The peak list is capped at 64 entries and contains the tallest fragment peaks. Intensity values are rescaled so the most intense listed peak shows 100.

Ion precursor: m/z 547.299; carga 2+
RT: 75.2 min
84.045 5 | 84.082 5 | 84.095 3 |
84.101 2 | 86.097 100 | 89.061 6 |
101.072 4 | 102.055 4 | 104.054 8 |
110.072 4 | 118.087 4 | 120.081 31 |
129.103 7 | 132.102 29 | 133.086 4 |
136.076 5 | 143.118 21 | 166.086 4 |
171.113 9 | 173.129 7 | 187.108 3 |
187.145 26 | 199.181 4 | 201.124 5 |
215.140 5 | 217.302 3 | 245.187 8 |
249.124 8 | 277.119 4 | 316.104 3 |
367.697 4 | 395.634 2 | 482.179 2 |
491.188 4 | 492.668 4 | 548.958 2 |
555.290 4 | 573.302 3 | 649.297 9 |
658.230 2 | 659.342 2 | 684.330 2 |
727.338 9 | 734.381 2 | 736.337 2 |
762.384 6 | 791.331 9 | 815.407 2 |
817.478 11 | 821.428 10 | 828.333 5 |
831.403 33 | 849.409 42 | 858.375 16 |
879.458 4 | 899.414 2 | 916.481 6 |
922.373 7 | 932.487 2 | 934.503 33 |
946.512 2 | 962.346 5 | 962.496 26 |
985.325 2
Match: FETRDISLI, very high
Modified residues: none
Chemical formula: C49H80N12O16
Calculated mass: 1092.5815 Da
Organism: Homo sapiens
Fragment annotation:
84.05  E-H2O immonium
86.10  L/I immonium
102.06  E immonium
120.08  F immonium
132.10  y1
173.13  int(IS-CO)
201.12  int(IS)
245.19  y2
249.12  a2
277.12  b2
649.30  b5
734.38  a6
762.38  b6
817.48  y7
831.40  b7-H2O
849.41  b7
934.50  a8
946.51  y8
962.50  b8

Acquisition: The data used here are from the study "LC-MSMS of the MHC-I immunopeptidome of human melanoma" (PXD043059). The sample is from Homo sapiens. Sample details: extract: MHC class I immunoprecipitated peptides. Digestion: none; peptides measured without protease treatment. Instrument for these spectra: orbitrap.